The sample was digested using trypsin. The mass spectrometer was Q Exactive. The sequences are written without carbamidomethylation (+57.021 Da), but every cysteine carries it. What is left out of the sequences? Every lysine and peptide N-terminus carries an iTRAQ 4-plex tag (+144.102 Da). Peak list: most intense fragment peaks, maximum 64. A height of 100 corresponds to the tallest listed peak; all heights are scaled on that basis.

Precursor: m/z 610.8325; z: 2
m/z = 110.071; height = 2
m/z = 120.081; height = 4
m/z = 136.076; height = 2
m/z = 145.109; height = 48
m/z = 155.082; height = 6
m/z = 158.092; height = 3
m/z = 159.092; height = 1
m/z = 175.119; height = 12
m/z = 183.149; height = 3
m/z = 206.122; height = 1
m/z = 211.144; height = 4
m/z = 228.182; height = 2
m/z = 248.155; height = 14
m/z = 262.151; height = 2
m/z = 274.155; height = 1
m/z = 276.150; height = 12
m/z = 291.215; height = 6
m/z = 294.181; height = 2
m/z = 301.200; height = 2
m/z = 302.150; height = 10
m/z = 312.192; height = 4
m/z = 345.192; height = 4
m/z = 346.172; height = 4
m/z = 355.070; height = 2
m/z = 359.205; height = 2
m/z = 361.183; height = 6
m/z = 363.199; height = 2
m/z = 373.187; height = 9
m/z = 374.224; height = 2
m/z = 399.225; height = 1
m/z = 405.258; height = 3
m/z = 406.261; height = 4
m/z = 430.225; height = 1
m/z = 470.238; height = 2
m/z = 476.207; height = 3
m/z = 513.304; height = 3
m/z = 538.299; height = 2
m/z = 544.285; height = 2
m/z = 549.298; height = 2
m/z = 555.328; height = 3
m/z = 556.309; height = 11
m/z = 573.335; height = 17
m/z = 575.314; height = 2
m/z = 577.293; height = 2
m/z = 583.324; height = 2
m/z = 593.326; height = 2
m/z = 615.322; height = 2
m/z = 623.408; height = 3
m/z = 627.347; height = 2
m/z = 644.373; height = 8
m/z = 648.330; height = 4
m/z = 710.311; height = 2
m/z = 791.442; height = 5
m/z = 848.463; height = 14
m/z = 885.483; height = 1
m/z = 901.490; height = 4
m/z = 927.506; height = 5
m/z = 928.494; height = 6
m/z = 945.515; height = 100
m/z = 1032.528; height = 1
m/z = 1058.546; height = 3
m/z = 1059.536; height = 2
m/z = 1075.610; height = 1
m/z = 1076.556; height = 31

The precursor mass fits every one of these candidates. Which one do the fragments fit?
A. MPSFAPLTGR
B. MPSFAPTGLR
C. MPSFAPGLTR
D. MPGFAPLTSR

D, MPGFAPLTSR.

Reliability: very strong
Fragment ions: 120.081: imm F, 145.109: cleaved tag, 155.082: int PG, 158.092: y1-NH3, 175.119: y1, 183.149: int PL-CO, 211.144: int PL, 248.155: a1, 262.151: y2, 276.150: b1, 294.181: int PLT-H2O, 302.150: int PGF, 312.192: int PLT, 345.192: y3-H2O, 346.172: y3-NH3, 363.199: y3, 373.187: int PGFA, 399.225: int PLTS, 430.225: b3, 470.238: int PGFAP, 549.298: a4, 555.328: y5-H2O, 556.309: y5-NH3, 573.335: y5, 577.293: b4, 583.324: int PGFAPL, 627.347: y6-NH3, 644.373: y6, 648.330: b5, 791.442: y7, 848.463: y8, 927.506: y9-H2O, 928.494: y9-NH3, 945.515: y9